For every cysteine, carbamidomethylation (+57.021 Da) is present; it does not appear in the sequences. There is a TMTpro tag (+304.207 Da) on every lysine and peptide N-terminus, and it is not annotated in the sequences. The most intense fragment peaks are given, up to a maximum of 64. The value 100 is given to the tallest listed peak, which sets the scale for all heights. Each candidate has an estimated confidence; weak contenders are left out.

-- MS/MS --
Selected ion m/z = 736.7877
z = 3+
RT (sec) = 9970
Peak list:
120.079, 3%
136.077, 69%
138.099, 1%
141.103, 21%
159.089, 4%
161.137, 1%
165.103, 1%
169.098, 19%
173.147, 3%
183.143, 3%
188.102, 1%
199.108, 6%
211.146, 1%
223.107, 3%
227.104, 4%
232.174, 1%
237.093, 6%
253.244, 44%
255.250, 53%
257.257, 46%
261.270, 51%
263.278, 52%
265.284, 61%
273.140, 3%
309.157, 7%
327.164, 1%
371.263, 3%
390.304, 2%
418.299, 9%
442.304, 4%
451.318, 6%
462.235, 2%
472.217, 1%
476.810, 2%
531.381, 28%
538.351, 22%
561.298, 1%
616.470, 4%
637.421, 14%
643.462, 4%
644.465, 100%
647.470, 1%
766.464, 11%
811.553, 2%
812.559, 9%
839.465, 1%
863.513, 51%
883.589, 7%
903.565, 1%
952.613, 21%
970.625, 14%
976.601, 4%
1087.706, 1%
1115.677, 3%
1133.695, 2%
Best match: LLIPAASYVLPEVSK [very strong, 99%]
Mods: only the fixed ones; Formula: C92[13C]14H176N18[15N]4O27; Theoretical neutral mass: 2207.3426 Da; Bond coverage: 13 of 14; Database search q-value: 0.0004; Source protein: Translation initiation factor eIF2B subunit delta (Eif2b4, A0A8C2MHI5); Position in protein: 408-422; Precursor neutral mass: 2207.341 Da
Ion assignments: 451.318 y1 | 538.351 y2 | 637.421 y3 | 766.464 y4 | 863.513 y5 | 976.601 y6 | 418.299 b1 | 531.381 b2 | 644.465 b3 | 812.559 b5 | 883.589 b6 | 970.625 b7 | 1133.695 b8 | 952.613 b7-18 | 1115.677 b8-18 | 390.304 a1 | 616.470 a3 | 141.103 int(PA-28) | 169.098 int(PA) | 199.108 int(PE-28) | 211.146 int(IP) | 227.104 int(PE) | 327.164 int(PAAS) | 136.077 immonium Y

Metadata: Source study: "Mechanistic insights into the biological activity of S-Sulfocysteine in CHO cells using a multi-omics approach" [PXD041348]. Derived from Cricetulus griseus. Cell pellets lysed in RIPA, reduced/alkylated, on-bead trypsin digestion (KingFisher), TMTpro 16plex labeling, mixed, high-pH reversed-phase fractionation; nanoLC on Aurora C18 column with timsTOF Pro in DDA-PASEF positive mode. The sample: run type: fraction series; strain: CHO-K1 GS; material: cells; extract: tryptic peptides, high pH reversed-phase fraction; fraction: fraction 4. Digestion protease: trypsin. The mass spectrometer was timsTOF Pro.